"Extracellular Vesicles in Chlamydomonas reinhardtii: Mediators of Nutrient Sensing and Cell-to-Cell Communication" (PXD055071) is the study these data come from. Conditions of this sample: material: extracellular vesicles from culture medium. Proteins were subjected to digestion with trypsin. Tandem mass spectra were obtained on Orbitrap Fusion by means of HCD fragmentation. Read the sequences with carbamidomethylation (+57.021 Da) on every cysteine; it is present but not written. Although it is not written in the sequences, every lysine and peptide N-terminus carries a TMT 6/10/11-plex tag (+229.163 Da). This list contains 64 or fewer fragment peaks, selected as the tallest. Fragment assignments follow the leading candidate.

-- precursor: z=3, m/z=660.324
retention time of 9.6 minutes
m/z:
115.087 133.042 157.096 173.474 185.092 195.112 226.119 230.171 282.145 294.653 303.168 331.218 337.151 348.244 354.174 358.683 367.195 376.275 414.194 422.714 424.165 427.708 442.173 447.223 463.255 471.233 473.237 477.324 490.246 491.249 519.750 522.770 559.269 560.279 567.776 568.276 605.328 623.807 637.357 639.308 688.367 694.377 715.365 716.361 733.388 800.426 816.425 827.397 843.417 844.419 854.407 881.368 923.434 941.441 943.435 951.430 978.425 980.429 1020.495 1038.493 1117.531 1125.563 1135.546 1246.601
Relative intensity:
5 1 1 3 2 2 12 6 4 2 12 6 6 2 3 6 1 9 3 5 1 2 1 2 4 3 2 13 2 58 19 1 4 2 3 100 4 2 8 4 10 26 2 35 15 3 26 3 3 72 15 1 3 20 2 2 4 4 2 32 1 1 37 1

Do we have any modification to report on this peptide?
No reportable modification.

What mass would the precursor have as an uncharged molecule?
1977.950 Da = 3 × (m/z − 1.00728).

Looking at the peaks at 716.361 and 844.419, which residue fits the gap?
The two peaks differ by 128.058; this matches glutamine (Q), residue mass 128.059.

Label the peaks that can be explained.
y1 +K = 376.28, y2 +T = 477.32, y3 +C = 637.36, y4 +G = 694.38, y5 +C = 854.41, y5(2+) = 427.71, y6 +S = 941.44, y7 +P = 1038.49, y7(2+) = 519.75, y8 +P = 1135.55, y8(2+) = 568.28, b1 +T = 331.22, b2 +C = 491.25, b4 +PQ = 716.36, b5 +Q = 844.42, b8 +PPS = 1125.56, y6-H2O = 923.43, y8-H2O = 1117.53, y8-H2O(2+) = 559.27, b2-H2O = 473.24, b5-NH3 = 827.40, a2 = 463.26, a4 = 688.37, a5 = 816.43, internal-PS-CO = 157.10, internal-PS = 185.09, internal-PP = 195.11, internal-PQ = 226.12, internal-PPS = 282.15, internal-PPSC = 442.17, imm(C(cam)) = 133.04, cleaved tag = 230.17

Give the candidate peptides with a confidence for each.
1. TCPQQPPSCGCTK: 0.99

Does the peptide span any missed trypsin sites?
It has none.